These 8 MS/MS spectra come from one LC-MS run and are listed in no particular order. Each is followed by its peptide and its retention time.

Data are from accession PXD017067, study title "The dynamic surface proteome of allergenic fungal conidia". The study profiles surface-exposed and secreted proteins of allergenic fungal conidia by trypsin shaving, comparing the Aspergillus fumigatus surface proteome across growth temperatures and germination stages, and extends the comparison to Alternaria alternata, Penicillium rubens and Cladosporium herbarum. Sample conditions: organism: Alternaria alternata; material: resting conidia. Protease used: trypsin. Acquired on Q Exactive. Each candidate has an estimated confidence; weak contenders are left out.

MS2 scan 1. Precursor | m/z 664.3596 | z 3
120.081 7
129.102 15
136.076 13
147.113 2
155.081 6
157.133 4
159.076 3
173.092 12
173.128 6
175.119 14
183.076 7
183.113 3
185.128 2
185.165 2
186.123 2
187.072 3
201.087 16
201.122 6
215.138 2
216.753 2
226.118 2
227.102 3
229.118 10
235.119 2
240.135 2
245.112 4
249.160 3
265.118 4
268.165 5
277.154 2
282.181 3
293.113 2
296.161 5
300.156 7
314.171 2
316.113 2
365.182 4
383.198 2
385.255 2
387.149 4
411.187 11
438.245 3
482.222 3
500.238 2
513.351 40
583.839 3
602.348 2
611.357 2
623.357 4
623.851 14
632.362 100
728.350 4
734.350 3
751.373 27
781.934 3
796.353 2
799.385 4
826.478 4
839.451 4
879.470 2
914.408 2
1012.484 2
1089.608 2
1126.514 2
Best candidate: EAIDAIDPPSRPTDKPLR (0.99)
Annotation:
157.133: internal AI-CO
159.076: internal DA-CO
173.092: a2
175.119: y1
183.076: b2-H2O
185.128: internal AI
187.072: internal DA
201.087: b2
201.122: internal ID-CO
229.118: internal ID
296.161: b3-H2O
300.156: internal AID
314.171: b3
385.255: y3
411.187: b4-H2O
438.245: internal PPSR
482.222: b5-H2O
500.238: b5
513.351: y4
583.839: y10++
611.357: y5-NH3
623.357: y11-H2O++
623.851: y11-NH3++
632.362: y11++
728.350: b7
781.934: y14++
826.478: y7
839.451: y15++
RT (min): 23.7

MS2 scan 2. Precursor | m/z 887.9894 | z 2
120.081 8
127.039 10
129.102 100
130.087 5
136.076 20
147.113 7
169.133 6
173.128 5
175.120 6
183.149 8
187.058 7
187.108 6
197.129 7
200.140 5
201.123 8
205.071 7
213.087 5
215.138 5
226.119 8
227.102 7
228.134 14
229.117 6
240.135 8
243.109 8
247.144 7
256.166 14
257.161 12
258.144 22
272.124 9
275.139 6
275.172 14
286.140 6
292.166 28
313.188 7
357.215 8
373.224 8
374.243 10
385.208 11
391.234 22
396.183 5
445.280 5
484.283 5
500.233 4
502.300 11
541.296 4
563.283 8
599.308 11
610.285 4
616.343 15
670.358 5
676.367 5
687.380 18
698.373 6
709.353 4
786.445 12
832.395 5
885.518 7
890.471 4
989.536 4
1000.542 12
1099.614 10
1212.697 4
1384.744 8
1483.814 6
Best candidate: YKVGDIVDVVANGAVQK (0.99)
Annotation:
129.102: y1-H2O
130.087: y1-NH3
136.076: Y immonium
147.113: y1
200.140: internal VQ-CO
201.123: internal DI-CO
228.134: internal VQ
229.117: internal DI
243.109: internal ANG
257.161: y2-H2O
258.144: y2-NH3
272.124: internal VGD
275.139: b2-NH3
275.172: y2
286.140: internal GDI
292.166: b2
357.215: y3-NH3
373.224: b3-H2O
374.243: y3
385.208: internal VGDI
391.234: b3
445.280: y4
502.300: y5
563.283: b5
616.343: y6
670.358: y7-NH3
676.367: b6
687.380: y7
786.445: y8
885.518: y9
890.471: b8
989.536: b9
1000.542: y10
1099.614: y11
1212.697: y12
1384.744: y14
1483.814: y15
RT (min): 38.6

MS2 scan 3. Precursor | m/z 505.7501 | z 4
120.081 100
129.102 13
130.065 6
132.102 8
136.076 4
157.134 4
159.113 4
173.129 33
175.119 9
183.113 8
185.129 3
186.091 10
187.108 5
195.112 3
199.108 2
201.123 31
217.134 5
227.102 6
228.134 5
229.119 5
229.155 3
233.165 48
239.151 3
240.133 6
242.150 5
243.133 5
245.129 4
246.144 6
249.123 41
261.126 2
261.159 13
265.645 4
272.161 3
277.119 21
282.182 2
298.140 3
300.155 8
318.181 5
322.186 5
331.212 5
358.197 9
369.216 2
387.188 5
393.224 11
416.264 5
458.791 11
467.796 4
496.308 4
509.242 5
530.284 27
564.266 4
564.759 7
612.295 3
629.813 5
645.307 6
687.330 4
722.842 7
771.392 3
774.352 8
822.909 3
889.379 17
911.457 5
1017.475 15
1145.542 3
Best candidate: FEVSLADLQKDEDHAFR (0.99)
Annotation:
120.081: F immonium
157.134: internal LA-CO
159.113: internal VS-CO
173.129: internal SL-CO
175.119: y1
183.113: internal SL-H2O
185.129: internal LA
187.108: internal VS
201.123: internal SL
229.119: internal EV
242.150: internal LQ
249.123: a2
265.645: y4++
272.161: internal SLA
277.119: b2
300.155: internal LAD
322.186: y2
387.188: internal SLAD
393.224: y3
509.242: y8++
530.284: y4
564.266: y9-H2O++
564.759: y9-NH3++
629.813: y10++
645.307: y5
687.330: y11++
722.842: y12++
774.352: y6
822.909: y14++
889.379: y7
1017.475: y8
1145.542: y9
RT (min): 38.1

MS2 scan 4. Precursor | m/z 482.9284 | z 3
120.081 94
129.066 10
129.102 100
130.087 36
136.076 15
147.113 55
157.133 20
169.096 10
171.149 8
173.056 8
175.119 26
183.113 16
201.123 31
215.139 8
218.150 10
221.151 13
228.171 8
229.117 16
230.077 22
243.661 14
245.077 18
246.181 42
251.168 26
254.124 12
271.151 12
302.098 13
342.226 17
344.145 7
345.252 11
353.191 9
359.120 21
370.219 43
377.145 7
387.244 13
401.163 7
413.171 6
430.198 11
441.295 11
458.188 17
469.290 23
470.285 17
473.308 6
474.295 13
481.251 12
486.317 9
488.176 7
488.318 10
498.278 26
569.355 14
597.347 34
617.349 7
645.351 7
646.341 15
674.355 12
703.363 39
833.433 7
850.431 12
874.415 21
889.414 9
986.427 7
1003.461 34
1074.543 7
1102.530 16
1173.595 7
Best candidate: VNRVQFGGDEVVK (0.99)
Annotation:
120.081: F immonium
129.102: y1-H2O
130.087: y1-NH3
147.113: y1
228.171: y2-H2O
230.077: internal GGD
246.181: y2
302.098: internal GDE
342.226: a3
344.145: internal DEV
345.252: y3
353.191: b3-NH3
359.120: internal GGDE
370.219: b3
377.145: internal FGGD
441.295: a4
469.290: b4
474.295: y4
498.278: internal NRVQ
569.355: a5
597.347: b5
646.341: y6
674.355: y12++
703.363: y7
850.431: y8
1102.530: b10
RT (min): 20.5

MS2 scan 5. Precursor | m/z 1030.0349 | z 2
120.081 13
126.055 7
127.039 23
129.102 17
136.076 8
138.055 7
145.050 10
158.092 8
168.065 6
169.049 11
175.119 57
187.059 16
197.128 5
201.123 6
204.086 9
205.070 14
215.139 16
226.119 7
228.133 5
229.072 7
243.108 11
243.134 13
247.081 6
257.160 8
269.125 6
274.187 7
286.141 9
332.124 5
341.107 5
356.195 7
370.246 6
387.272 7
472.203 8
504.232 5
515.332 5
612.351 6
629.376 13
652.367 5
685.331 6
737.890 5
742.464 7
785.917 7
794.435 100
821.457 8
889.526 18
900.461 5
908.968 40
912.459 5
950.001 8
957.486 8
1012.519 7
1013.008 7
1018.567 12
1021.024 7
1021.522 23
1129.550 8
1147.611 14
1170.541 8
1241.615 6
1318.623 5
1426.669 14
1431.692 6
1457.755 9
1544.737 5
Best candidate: IEGGDLGNREEFINQLVR (0.99)
Annotation:
120.081: F immonium
158.092: y1-NH3
175.119: y1
215.139: a2
228.133: internal IN
243.108: internal NQ
243.134: b2
257.160: y2-NH3
274.187: y2
286.141: internal GDL
356.195: internal INQ
370.246: y3-NH3
387.272: y3
472.203: b5
515.332: y4
612.351: y5-NH3
629.376: y5
652.367: y10++
737.890: y12++
742.464: y6
785.917: y13-NH3++
794.435: y13++
889.526: y7
900.461: y16-NH3++
908.968: y16++
912.459: b9
1018.567: y8
1021.024: precursor-H2O++
1021.522: precursor-NH3++
1147.611: y9
1170.541: b11
1457.755: y12-NH3
1544.737: b14
RT (min): 38.5

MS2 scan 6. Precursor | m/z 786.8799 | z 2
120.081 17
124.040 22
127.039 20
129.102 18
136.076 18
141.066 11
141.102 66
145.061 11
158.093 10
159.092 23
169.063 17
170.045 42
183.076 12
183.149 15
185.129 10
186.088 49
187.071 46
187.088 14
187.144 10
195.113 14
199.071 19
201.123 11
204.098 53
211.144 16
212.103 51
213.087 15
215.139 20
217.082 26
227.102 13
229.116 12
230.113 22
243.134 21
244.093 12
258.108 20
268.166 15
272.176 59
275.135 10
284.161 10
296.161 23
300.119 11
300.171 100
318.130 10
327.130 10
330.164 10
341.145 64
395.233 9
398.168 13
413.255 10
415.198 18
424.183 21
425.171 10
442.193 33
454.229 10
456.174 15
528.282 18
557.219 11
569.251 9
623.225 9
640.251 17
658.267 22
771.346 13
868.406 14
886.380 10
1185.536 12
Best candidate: IWLDPNETSEIANA (0.99)
Annotation:
159.092: W immonium
186.088: y2-H2O
187.071: y2-NH3
204.098: y2
258.108: y3-NH3
272.176: a2
275.135: y3
300.119: internal ETS-H2O
300.171: b2
318.130: internal ETS
327.130: internal DPN
330.164: internal SEI
341.145: internal PNE
413.255: b3
415.198: internal WLD
442.193: internal PNET
456.174: internal DPNE
528.282: b4
658.267: internal PNETSE
1185.536: b10
RT (min): 46.8

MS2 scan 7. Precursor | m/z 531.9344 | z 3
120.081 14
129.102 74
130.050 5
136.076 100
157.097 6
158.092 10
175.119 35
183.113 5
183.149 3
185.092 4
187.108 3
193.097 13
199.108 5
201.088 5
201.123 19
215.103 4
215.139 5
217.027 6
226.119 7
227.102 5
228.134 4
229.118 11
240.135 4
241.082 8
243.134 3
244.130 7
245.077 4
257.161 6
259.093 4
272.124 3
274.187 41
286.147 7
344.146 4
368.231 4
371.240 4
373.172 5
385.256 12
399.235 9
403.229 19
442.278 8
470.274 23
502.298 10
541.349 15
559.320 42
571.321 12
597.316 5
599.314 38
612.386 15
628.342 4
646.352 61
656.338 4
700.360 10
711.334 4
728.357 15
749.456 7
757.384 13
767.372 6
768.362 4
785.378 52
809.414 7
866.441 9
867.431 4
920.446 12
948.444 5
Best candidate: RELAEEGYSGVEVR (0.99)
Annotation:
129.102: internal GV-CO
136.076: Y immonium
157.097: internal GV
158.092: y1-NH3
175.119: y1
201.088: internal AE
201.123: internal VE-CO
215.139: internal EL-CO
226.119: internal SGV-H2O
229.118: internal VE
241.082: internal EE-H2O
243.134: internal EL
244.130: internal SGV
257.161: y2-NH3
259.093: internal EE
274.187: y2
371.240: a3
373.172: internal SGVE
399.235: b3
403.229: y3
442.278: a4
470.274: b4
502.298: y4
559.320: y5
571.321: a5
599.314: b5
628.342: y6-H2O
646.352: y6
700.360: a6
711.334: b6-NH3
728.357: b6
757.384: a7
767.372: b7-H2O
785.378: b7
809.414: y7
866.441: y8
920.446: a8
948.444: b8
RT (min): 20.9

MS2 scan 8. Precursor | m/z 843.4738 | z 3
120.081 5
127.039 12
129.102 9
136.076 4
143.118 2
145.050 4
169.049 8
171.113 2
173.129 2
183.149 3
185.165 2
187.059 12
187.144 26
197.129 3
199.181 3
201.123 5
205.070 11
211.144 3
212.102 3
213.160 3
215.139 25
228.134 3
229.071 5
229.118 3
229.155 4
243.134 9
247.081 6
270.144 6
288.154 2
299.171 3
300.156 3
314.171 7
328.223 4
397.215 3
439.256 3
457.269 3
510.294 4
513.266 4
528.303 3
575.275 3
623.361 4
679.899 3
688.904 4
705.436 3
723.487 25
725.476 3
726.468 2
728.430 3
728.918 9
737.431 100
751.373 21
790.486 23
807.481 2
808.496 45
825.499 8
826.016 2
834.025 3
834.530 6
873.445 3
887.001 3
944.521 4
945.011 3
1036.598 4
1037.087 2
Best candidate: TLLEAIDAIDPPSRPTDKPLRLP (0.99)
Annotation:
187.144: a2
197.129: b2-H2O
201.123: internal ID-CO
211.144: y2-H2O
215.139: b2
229.118: internal ID
229.155: y2
243.134: internal LE
300.156: internal AID
314.171: internal LEA
328.223: b3
439.256: b4-H2O
457.269: b4
510.294: b5-H2O
528.303: b5
679.899: y12-H2O++
688.904: y12++
723.487: y6
728.430: y13-H2O++
728.918: y13-NH3++
737.431: y13++
887.001: y16++
944.521: y17++
RT (min): 43.5